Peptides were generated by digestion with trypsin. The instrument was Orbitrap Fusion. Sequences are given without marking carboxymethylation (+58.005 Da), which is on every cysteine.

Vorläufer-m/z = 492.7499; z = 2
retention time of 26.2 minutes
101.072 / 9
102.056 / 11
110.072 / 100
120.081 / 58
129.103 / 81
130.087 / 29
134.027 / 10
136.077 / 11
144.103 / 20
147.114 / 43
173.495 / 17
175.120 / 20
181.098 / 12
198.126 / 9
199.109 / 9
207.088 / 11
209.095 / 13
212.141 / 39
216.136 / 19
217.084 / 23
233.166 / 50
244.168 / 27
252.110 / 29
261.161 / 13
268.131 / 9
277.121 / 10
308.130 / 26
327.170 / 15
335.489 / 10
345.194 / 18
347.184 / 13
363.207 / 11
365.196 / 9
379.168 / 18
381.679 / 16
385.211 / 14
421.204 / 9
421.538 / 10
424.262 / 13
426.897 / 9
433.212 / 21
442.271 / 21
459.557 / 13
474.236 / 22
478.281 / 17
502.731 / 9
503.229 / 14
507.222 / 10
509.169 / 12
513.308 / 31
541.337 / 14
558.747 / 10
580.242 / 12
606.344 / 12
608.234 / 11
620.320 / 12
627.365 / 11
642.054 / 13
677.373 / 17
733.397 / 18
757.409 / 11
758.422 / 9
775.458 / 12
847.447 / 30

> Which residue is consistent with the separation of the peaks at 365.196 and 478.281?
The spacing of 113.085 matches leucine or isoleucine (L/I), whose residue mass is 113.084.

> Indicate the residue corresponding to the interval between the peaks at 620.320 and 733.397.
Gap of 113.077 observed, consistent with residue mass 113.084 for leucine or isoleucine (L/I).

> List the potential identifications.
HNLLQACK, very strong

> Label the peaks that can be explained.
147.11 y_1, 308.13 y_2, 379.17 y_3, 507.22 y_4, 620.32 y_5, 733.40 y_6, 847.45 y_7, 252.11 b_2, 365.20 b_3, 478.28 b_4, 606.34 b_5, 677.37 b_6, 129.10 y_1-H2O, 130.09 y_1-NH3, 347.18 b_3-H2O, 101.07 imm. Q, 110.07 imm. H

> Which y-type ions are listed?
y1, y2, y3, y4, y5, y6 and y7.

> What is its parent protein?
Structural maintenance of chromosomes protein 1A (Smc1a, Q9CU62), residues 927 to 934.